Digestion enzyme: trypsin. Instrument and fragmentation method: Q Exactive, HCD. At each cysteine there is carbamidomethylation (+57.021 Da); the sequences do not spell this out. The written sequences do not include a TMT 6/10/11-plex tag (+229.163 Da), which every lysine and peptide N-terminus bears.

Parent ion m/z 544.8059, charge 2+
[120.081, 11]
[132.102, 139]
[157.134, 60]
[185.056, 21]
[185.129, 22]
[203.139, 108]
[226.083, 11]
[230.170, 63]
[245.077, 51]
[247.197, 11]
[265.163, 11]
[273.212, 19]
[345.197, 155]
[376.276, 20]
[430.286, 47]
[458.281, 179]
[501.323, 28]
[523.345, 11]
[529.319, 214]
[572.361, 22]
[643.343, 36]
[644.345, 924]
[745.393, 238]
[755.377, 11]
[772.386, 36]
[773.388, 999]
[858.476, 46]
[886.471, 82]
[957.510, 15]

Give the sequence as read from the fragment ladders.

Precursor (2+) at m/z 544.8059: neutral mass 1087.597 Da.

b series from the N-terminal end, starting value H+ (1.007):
b1 345.197: +344.190 = D with the terminal +229.16
b2 458.281: +113.084 = L/I
b3 529.319: +71.038 = A
b4 644.345: +115.026 = D
b5 773.388: +129.043 = E
b6 886.471: +113.083 = L/I
b7 957.510: +71.039 = A
Going from the last b ion to the whole peptide (MH+ minus water): 113.08 = L/I

Peptide matched to the spectrum: DLADELAL, computed mass 1087.596 Da. These steps cannot tell L from I.

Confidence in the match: very high, 99%
Labelled peaks: y1 = 132.10 | y2-H2O = 185.13 | y2 = 203.14 | cleaved tag = 230.17 | int DE = 245.08 | b1 = 345.20 | a2 = 430.29 | b2 = 458.28 | a3 = 501.32 | b3 = 529.32 | b4 = 644.35 | a5 = 745.39 | b5-H2O = 755.38 | b5 = 773.39 | a6 = 858.48 | b6 = 886.47 | b7 = 957.51